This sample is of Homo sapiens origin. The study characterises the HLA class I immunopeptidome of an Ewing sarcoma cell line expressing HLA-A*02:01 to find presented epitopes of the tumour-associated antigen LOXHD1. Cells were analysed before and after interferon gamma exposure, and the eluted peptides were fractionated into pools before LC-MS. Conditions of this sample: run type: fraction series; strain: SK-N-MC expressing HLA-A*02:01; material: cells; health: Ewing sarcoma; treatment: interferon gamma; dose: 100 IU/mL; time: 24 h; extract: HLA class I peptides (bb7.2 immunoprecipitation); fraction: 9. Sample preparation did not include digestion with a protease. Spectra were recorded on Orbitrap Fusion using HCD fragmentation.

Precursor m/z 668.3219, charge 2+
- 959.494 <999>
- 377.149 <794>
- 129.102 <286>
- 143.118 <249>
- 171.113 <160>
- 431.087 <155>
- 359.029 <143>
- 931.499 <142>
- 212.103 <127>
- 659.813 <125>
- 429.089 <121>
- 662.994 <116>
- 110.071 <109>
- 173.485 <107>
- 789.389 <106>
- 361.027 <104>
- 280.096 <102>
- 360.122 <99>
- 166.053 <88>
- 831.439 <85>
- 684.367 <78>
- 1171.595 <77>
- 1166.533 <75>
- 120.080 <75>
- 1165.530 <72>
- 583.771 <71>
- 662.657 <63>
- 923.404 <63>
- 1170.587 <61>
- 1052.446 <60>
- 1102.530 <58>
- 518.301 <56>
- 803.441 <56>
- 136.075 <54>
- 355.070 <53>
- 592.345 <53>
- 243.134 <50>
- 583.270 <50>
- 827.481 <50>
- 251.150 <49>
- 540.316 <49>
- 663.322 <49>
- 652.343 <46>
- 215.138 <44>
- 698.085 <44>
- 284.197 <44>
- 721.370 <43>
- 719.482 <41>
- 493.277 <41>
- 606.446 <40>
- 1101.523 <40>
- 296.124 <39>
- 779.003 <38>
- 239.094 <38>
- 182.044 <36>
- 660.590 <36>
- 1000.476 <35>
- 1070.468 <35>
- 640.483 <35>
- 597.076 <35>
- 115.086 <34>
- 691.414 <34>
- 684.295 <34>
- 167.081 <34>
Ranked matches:
* AVLEDRFQPNM(ox) [very high, 99%]
Modifications: oxidation on M11
Calculated monoisotopic mass: 1334.6289 Da
Precursor error: +0.3 ppm
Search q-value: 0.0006
Species: Homo sapiens
Interpreted peaks:
ion	m/z
b8	959.494
y3	377.149
a2	143.118
b2	171.113
a8	931.499
int(PN)	212.103
precursor-NH3++	659.813
y2	280.096
y3-NH3	360.122
y1	166.053
b7	831.439
b6	684.367
b10 iso1	1171.595
y9 iso1	1166.533
F immonium	120.080
y9	1165.530
y9++ iso1	583.771
y7	923.404
b10	1170.587
y8	1052.446
a7	803.441
int(LE)	243.134
y9++	583.270
int(LE-CO)	215.138
b3	284.197